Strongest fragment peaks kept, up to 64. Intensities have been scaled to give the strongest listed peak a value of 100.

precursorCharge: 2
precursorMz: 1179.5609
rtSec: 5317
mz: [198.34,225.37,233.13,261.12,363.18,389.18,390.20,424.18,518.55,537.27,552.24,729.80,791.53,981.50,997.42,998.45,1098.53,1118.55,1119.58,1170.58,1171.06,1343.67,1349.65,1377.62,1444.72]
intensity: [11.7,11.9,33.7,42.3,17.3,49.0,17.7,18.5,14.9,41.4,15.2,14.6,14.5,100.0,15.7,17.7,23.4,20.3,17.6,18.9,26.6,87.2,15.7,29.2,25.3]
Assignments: {"233.13": "a2", "261.12": "b2", "363.18": "int PQH", "389.18": "int PYQ", "390.20": "y3", "424.18": "b3", "537.27": "y4", "552.24": "b4", "981.50": "y8", "1118.55": "y9", "1171.06": "prec-NH3^2", "1343.67": "y11", "1377.62": "b11", "1444.72": "y12"}
Top candidate: YPYQSFQTPQHPSFLFQDK
Confidence: 0.99
PTMs: none
Monoisotopic mass: 2357.1117 Da
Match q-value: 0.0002
Taxon: Homo sapiens

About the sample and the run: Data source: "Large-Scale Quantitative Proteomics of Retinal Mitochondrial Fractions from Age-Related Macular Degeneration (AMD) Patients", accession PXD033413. The sample was taken from Homo sapiens. Proteins were proteolysed with trypsin. What were the spectra measured on? Orbitrap Fusion Lumos.